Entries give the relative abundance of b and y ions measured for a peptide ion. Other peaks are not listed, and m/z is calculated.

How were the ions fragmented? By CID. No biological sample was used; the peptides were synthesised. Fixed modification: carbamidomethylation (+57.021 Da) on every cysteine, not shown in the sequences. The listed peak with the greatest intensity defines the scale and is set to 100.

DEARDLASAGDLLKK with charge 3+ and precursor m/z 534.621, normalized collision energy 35
245.077 [13] [b2]
251.192 [10] [y4²⁺]
275.208 [6] [y2]
308.705 [10] [y5²⁺]
316.114 [5] [b3]
337.216 [42] [y6²⁺]
350.667 [2] [b6²⁺]
372.734 [11] [y7²⁺]
386.185 [8] [b7²⁺]
388.292 [21] [y3]
416.250 [46] [y8²⁺]
429.701 [12] [b8²⁺]
451.769 [27] [y9²⁺]
465.220 [24] [b9²⁺]
472.215 [12] [b4]
493.731 [11] [b10²⁺]
501.376 [41] [y4]
508.311 [71] [y10²⁺]
551.244 [47] [b11²⁺]
565.824 [11] [y11²⁺]
587.242 [26] [b5]
616.403 [29] [y5]
664.328 [17] [b13²⁺]
673.424 [100] [y6]
679.394 [44] [y13²⁺]
700.326 [39] [b6]
728.376 [25] [b14²⁺]
743.915 [11] [y14²⁺]
744.461 [44] [y7]
771.363 [59] [b7]
831.493 [36] [y8]
858.395 [19] [b8]
902.531 [9] [y9]
929.432 [10] [b9]
986.454 [3] [b10]
1015.615 [2] [y10]
1101.481 [9] [b11]
1214.565 [6] [b12]
1327.649 [4] [b13]

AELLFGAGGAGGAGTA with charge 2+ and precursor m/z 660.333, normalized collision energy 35
201.087 [4] [b2]
248.124 [2] [y3]
314.171 [22] [b3]
376.183 [3] [y5]
427.255 [31] [b4]
433.204 [12] [y6]
504.241 [5] [y7]
561.263 [12] [y8]
574.324 [72] [b5]
618.284 [98] [y9]
631.345 [14] [b6]
689.321 [10] [y10]
702.382 [99] [b7]
746.343 [100] [y11]
759.404 [12] [b8]
816.425 [7] [b9]
887.462 [21] [b10]
893.411 [67] [y12]
944.484 [9] [b11]
1001.505 [4] [b12]
1006.495 [17] [y13]
1072.542 [11] [b13]
1119.579 [2] [y14]
1129.564 [4] [b14]

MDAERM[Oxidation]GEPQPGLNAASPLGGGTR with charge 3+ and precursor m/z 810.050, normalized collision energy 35
329.188 [2] [y7²⁺]
333.188 [2] [y3]
390.210 [2] [y4]
447.231 [6] [y5]
500.762 [3] [y11²⁺]
560.315 [2] [y6]
581.237 [19] [b10²⁺]
603.255 [3] [b5]
629.763 [2] [b11²⁺]
634.341 [100] [y14²⁺]
657.368 [39] [y7]
658.274 [20] [b12²⁺]
698.371 [1] [y15²⁺]
714.816 [43] [b13²⁺]
744.400 [46] [y8]
746.897 [62] [y16²⁺]
750.291 [4] [b6]
771.837 [26] [b14²⁺]
815.437 [6] [y9]
839.929 [1] [y18²⁺]
842.875 [39] [b16²⁺]
886.474 [53] [y10]
913.447 [2] [y19²⁺]
936.355 [43] [b8]
991.497 [11] [y20²⁺]
1000.517 [28] [y11]
1019.970 [1] [b20²⁺]
1033.408 [2] [b9]
1076.991 [3] [b22²⁺]
1091.537 [2] [y22²⁺]
1113.601 [3] [y12]
1127.515 [2] [b23²⁺]
1149.051 [1] [y23²⁺]
1161.466 [53] [b10]
1170.623 [2] [y13]
1267.675 [19] [y14]
1428.625 [2] [b13]

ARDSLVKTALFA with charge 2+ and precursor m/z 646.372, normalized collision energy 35
228.146 [5] [b2]
237.123 [14] [y2]
325.697 [1] [y6²⁺]
343.172 [14] [b3]
350.207 [4] [y3]
375.231 [3] [y7²⁺]
385.730 [9] [b7²⁺]
421.245 [4] [y4]
430.204 [10] [b4]
431.773 [3] [y8²⁺]
436.253 [8] [b8²⁺]
471.772 [10] [b9²⁺]
475.289 [2] [y9²⁺]
522.292 [7] [y5]
528.314 [33] [b10²⁺]
532.803 [3] [y10²⁺]
543.289 [93] [b5]
601.848 [38] [b11²⁺]
610.854 [73] [y11²⁺]
642.357 [2] [b6]
650.387 [4] [y6]
749.456 [12] [y7]
770.452 [100] [b7]
862.540 [44] [y8]
871.500 [14] [b8]
942.537 [28] [b9]
949.572 [7] [y9]
1055.621 [26] [b10]
1064.599 [5] [y10]

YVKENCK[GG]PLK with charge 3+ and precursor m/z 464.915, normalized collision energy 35
147.113 [2] [y1]
260.197 [1] [y2]
260.642 [3] [b4²⁺]
263.139 [10] [b2]
300.197 [2] [y4²⁺]
317.663 [5] [b5²⁺]
357.250 [26] [y3]
380.213 [11] [y5²⁺]
391.234 [5] [b3]
397.679 [3] [b6²⁺]
437.234 [9] [y6²⁺]
501.755 [6] [y7²⁺]
518.748 [13] [b7²⁺]
520.277 [6] [b4]
565.803 [100] [y8²⁺]
567.274 [25] [b8²⁺]
599.388 [6] [y4]
615.337 [11] [y9²⁺]
623.816 [10] [b9²⁺]
634.320 [2] [b5]
759.418 [2] [y5]
794.350 [1] [b6]

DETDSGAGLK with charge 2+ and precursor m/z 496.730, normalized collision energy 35
245.077 [46] [b2]
317.218 [5] [y3]
346.124 [13] [b3]
374.695 [5] [y8²⁺]
439.217 [3] [y9²⁺]
445.277 [10] [y5]
461.151 [8] [b4]
532.309 [13] [y6]
647.336 [26] [y7]
676.242 [3] [b7]
748.384 [100] [y8]
846.348 [5] [b9]